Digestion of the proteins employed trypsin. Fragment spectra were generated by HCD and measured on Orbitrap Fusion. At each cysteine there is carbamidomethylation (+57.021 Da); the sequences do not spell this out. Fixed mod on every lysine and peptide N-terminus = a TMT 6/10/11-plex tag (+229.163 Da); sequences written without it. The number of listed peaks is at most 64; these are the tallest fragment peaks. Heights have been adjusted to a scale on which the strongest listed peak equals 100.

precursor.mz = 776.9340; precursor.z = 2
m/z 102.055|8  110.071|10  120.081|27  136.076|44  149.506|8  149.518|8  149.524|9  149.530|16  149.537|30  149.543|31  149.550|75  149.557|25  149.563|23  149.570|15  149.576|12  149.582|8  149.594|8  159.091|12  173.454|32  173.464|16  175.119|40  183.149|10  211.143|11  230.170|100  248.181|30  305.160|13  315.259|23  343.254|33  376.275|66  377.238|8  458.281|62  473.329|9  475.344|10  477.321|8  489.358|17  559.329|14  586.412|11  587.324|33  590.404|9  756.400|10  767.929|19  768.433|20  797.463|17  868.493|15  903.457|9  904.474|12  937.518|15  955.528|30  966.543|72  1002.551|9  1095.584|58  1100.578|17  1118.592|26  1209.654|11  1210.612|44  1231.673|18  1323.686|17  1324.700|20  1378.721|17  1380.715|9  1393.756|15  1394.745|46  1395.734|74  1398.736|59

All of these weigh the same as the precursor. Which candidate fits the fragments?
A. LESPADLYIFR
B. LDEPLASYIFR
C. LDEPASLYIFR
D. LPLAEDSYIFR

(B)
Per candidate, the matched b and y ions number 8 for A, 13 for B, 11 for C and 8 for D.

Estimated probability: 0.99
Identified fragments:
175.119 → y(1)
756.400 → y(6)
966.543 → y(8)
1095.584 → y(9)
1210.612 → y(10)
343.254 → b(1)
458.281 → b(2)
587.324 → b(3)
797.463 → b(5)
868.493 → b(6)
955.528 → b(7)
1118.592 → b(8)
1231.673 → b(9)
305.160 → y(2)-NH3
937.518 → b(7)-H2O
1100.578 → b(8)-H2O
315.259 → a(1)
559.329 → a(3)
767.929 → precursor-H2O²⁺
183.149 → internal PL-CO
211.143 → internal PL
102.055 → imm(E)
120.081 → imm(F)
136.076 → imm(Y)
230.170 → tag ion
768.433 → precursor-H2O²⁺ isotope